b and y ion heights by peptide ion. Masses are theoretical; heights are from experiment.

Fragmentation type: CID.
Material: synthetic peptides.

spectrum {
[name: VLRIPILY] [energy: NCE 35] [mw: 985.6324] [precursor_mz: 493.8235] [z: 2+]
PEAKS
    805.566[989] <b7>
    774.487[60] <y6>
    692.482[549] <b6>
    618.386[20] <y5>
    505.302[80] <y4>
    482.345[100] <b4>
    403.287[999] <b7 2+>
    369.261[30] <b3>
    346.745[110] <b6 2+>
    295.165[340] <y2>
    213.160[10] <b2>
    182.081[430] <y1>
}

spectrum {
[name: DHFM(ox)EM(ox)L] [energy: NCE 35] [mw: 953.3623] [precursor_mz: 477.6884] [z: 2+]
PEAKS
    823.275[440] <b6>
    702.284[40] <y5>
    676.240[180] <b5>
    555.215[10] <y4>
    547.197[180] <b4>
    420.175[739] <y6 2+>
    412.141[999] <b6 2+>
    408.180[60] <y3>
    400.162[40] <b3>
    338.623[70] <b5 2+>
    279.137[90] <y2>
    253.093[30] <b2>
}

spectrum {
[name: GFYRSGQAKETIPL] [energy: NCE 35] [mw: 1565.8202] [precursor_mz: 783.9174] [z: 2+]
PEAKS
    1338.680[300] <b12>
    1225.596[10] <b11>
    1124.548[30] <b10>
    995.506[50] <b9>
    867.411[130] <b8>
    796.374[70] <b7>
    718.370[60] <b13 2+>
    700.424[10] <y6>
    669.844[999] <b12 2+>
    668.315[20] <b6>
    613.302[70] <b11 2+>
    611.294[30] <b5>
    562.778[80] <b10 2+>
    524.262[60] <b4>
    498.257[40] <b9 2+>
    229.155[50] <y2>
}

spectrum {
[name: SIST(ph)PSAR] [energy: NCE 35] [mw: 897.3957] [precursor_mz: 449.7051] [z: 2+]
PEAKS
    724.291[10] <b7>
    698.287[999] <y6>
    653.254[10] <b6>
    611.255[40] <y5>
    469.169[20] <b4>
    430.241[220] <y4>
    406.189[40] <y7 2+>
    349.647[170] <y6 2+>
    333.188[10] <y3>
    288.155[30] <b3>
    246.156[20] <y2>
    201.123[250] <b2>
    175.119[20] <y1>
}

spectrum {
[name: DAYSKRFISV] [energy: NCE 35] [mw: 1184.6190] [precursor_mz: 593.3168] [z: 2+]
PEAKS
    999.562[60] <y8>
    981.515[140] <b8>
    868.431[50] <b7>
    836.499[390] <y7>
    749.467[180] <y6>
    721.363[70] <b6>
    621.372[240] <y5>
    565.262[70] <b5>
    535.803[999] <y9 2+>
    534.777[260] <b9 2+>
    500.285[789] <y8 2+>
    491.261[460] <b8 2+>
    465.271[20] <y4>
    437.167[60] <b4>
    434.719[40] <b7 2+>
    418.753[270] <y7 2+>
    375.237[20] <y6 2+>
    350.135[90] <b3>
    318.202[20] <y3>
    205.118[90] <y2>
    187.071[50] <b2>
}

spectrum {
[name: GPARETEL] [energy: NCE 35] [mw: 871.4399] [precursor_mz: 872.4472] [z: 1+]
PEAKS
    815.426[102] <y7>
    741.353[999] <b7>
    718.373[192] <y6>
    647.336[192] <y5>
    612.310[115] <b6>
    511.262[102] <b5>
    382.220[102] <b4>
}

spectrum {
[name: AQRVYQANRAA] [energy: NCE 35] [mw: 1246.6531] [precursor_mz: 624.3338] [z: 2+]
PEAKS
    931.474[60] <b8>
    892.464[150] <y8>
    817.432[110] <b7>
    793.395[180] <y7>
    746.394[90] <b6>
    630.332[10] <y6>
    618.336[20] <b5>
    588.815[999] <y10 2+>
    579.810[240] <b10 2+>
    544.291[380] <b9 2+>
    524.786[30] <y9 2+>
    502.273[80] <y5>
    466.241[10] <b8 2+>
    455.272[20] <b4>
    431.236[70] <y4>
    409.219[10] <b7 2+>
    356.204[60] <b3>
    200.103[20] <b2>
}

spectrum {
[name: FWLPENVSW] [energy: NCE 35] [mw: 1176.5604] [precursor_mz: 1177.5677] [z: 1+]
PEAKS
    973.478[170] <b8>
    886.446[430] <b7>
    844.420[250] <y7>
    787.377[40] <b6>
    731.336[999] <y6>
    673.334[20] <b5>
    447.239[20] <b3>
}

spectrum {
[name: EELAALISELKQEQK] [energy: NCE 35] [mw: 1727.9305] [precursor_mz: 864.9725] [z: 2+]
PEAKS
    1582.832[155] <b14>
    1454.774[207] <b13>
    1357.769[52] <y12>
    1325.731[103] <b12>
    1286.731[224] <y11>
    1215.694[379] <y10>
    1197.672[86] <b11>
    1102.610[655] <y9>
    1069.578[155] <b10>
    989.526[999] <y8>
    956.494[121] <b9>
    902.494[224] <y7>
    827.451[86] <b8>
    800.451[207] <y14 2+>
    791.920[86] <b14 2+>
    773.452[258] <y6>
    740.419[224] <b7>
    735.930[293] <y13 2+>
    727.891[34] <b13 2+>
    679.388[103] <y12 2+>
    663.369[17] <b12 2+>
    660.367[276] <y5>
    643.869[121] <y11 2+>
    627.335[258] <b6>
    608.351[86] <y10 2+>
    599.340[52] <b11 2+>
    532.273[207] <y4>
    514.251[172] <b5>
    495.267[34] <y8 2+>
    443.214[52] <b4>
    404.214[52] <y3>
    372.177[52] <b3>
    275.171[52] <y2>
}

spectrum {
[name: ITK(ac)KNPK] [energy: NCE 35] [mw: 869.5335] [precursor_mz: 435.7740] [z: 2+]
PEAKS
    757.457[240] <y6>
    724.435[130] <b6>
    656.409[490] <y5>
    627.382[190] <b5>
    513.340[170] <b4>
    486.303[220] <y4>
    385.245[140] <b3>
    379.232[999] <y6 2+>
    362.721[110] <b6 2+>
    358.208[380] <y3>
    328.708[330] <y5 2+>
    314.195[10] <b5 2+>
    257.173[60] <b4 2+>
    244.166[210] <y2>
    243.655[80] <y4 2+>
    215.139[140] <b2>
    147.113[120] <y1>
}

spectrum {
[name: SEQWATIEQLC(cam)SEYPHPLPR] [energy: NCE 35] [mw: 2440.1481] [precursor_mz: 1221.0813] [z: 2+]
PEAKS
    1959.854[300] <b16>
    1910.943[100] <y16>
    1839.906[240] <y15>
    1822.795[20] <b15>
    1738.858[210] <y14>
    1725.742[90] <b14>
    1625.774[799] <y13>
    1562.679[70] <b13>
    1496.731[370] <y12>
    1433.637[30] <b12>
    1368.673[410] <y11>
    1346.604[40] <b11>
    1255.589[599] <y10>
    1186.574[140] <b10>
    1177.565[90] <y19 2+>
    1134.026[20] <b19 2+>
    1113.044[160] <y18 2+>
    1095.558[380] <y9>
    1073.490[80] <b9>
    1049.015[250] <y17 2+>
    1008.526[170] <y8>
    955.975[100] <y16 2+>
    945.431[60] <b8>
    920.457[160] <y15 2+>
    879.484[589] <y7>
    869.933[20] <y14 2+>
    816.389[60] <b7>
    813.391[20] <y13 2+>
    748.869[20] <y12 2+>
    716.420[999] <y6>
    703.305[60] <b6>
    684.840[20] <y11 2+>
    619.367[90] <y5>
    602.257[70] <b5>
    531.220[40] <b4>
    482.309[340] <y4>
    385.256[20] <y3>
    345.140[20] <b3>
}

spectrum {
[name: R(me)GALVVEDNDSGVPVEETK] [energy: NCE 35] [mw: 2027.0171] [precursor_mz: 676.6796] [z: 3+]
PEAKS
    1326.665[60] <b13>
    1227.596[20] <b12>
    1083.543[20] <b10>
    1060.516[20] <y10>
    968.516[10] <b9>
    945.489[90] <y9>
    941.463[60] <b18 2+>
    890.939[220] <b17 2+>
    858.457[130] <y8>
    854.473[20] <b8>
    826.418[70] <b16 2+>
    808.886[10] <y15 2+>
    801.435[50] <y7>
    761.897[130] <b15 2+>
    759.352[10] <y14 2+>
    739.446[40] <b7>
    709.818[20] <y13 2+>
    702.367[999] <y6>
    663.836[659] <b13 2+>
    645.296[30] <y12 2+>
    614.302[210] <b12 2+>
    610.404[70] <b6>
    605.314[150] <y5>
    587.783[20] <y11 2+>
    585.791[140] <b11 2+>
    542.275[130] <b10 2+>
    511.335[40] <b5>
    506.246[80] <y4>
    484.762[20] <b9 2+>
    473.248[10] <y9 2+>
    401.221[10] <y7 2+>
    377.203[30] <y3>
    351.687[130] <y6 2+>
    248.160[30] <y2>
}

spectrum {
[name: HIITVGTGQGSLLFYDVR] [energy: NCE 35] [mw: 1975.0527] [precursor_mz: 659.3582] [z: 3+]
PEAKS
    1277.721[20] <b13>
    1164.637[50] <b12>
    1069.568[70] <y9>
    1051.553[50] <b11>
    1012.546[50] <y8>
    964.521[40] <b10>
    925.514[90] <y7>
    920.004[10] <y17 2+>
    907.500[40] <b9>
    901.478[260] <b17 2+>
    863.462[60] <y16 2+>
    851.944[230] <b16 2+>
    812.430[769] <y6>
    806.920[20] <y15 2+>
    794.430[310] <b15 2+>
    779.441[150] <b8>
    722.420[90] <b7>
    712.898[450] <b14 2+>
    706.862[30] <y13 2+>
    699.346[999] <y5>
    678.351[10] <y12 2+>
    639.364[869] <b13 2+>
    627.828[60] <y11 2+>
    621.372[150] <b6>
    599.317[50] <y10 2+>
    582.822[430] <b12 2+>
    564.350[310] <b5>
    552.278[639] <y4>
    535.287[60] <y9 2+>
    526.280[140] <b11 2+>
    506.777[30] <y8 2+>
    482.764[120] <b10 2+>
    465.282[50] <b4>
    463.261[30] <y7 2+>
    454.253[20] <b9 2+>
    406.719[30] <y6 2+>
    390.224[40] <b8 2+>
    389.214[170] <y3>
    364.234[30] <b3>
    361.713[20] <b7 2+>
    274.187[130] <y2>
    251.150[40] <b2>
}

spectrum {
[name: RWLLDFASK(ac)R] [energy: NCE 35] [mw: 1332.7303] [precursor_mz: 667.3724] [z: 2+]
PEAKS
    1177.636[180] <y9>
    1159.626[90] <b9>
    991.557[70] <y8>
    989.520[60] <b8>
    902.488[100] <b7>
    878.473[40] <y7>
    831.451[40] <b6>
    765.389[70] <y6>
    684.383[819] <b5>
    650.362[999] <y5>
    569.356[80] <b4>
    503.294[20] <y4>
    456.272[20] <b3>
    439.740[20] <y7 2+>
    432.257[10] <y3>
    343.188[10] <b2>
    325.685[20] <y5 2+>
}